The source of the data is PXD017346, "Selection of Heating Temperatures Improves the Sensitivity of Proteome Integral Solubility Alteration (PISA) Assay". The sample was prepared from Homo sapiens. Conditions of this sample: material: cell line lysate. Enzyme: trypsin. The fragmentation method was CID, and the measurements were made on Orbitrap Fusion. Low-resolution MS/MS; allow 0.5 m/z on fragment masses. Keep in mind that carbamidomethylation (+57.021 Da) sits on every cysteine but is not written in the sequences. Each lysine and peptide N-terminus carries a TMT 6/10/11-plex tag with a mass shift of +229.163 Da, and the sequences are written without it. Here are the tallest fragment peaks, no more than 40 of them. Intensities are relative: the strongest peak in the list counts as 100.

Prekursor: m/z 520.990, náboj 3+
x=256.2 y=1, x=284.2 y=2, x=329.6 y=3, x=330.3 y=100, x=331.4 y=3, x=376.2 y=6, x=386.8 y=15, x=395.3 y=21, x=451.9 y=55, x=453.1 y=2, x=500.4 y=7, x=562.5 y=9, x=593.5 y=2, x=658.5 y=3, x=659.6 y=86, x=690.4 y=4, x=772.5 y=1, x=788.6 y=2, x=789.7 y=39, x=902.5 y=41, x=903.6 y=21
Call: SLPYVLPWK (very strong)
Formula: C72[13C]8H123N13[15N]2O16
Calculated monoisotopic mass: 1559.9481 Da
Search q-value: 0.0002
Protein match: Gametocyte-specific factor 1 (GTSF1, Q8WW33)
Location: 153-161
Observed mass: 1559.948 Da
Residues the ladder does not order: S1-Y4
Peak assignments:
x=256.2 y=1 <unknown>, x=284.2 y=2 <unknown>, x=329.6 y=3 <unknown>, x=330.3 y=100 <y3++>, x=331.4 y=3 <unknown>, x=376.2 y=6 <y1>, x=386.8 y=15 <y4++>, x=395.3 y=21 <b5++>, x=451.9 y=55 <b6++>, x=453.1 y=2 <unknown>, x=500.4 y=7 <b7++>, x=562.5 y=9 <y2>, x=593.5 y=2 <b8++>, x=658.5 y=3 <unknown>, x=659.6 y=86 <y3>, x=690.4 y=4 <b4>, x=772.5 y=1 <y4>, x=788.6 y=2 <unknown>, x=789.7 y=39 <b5>, x=902.5 y=41 <b6>, x=903.6 y=21 <b6 13C>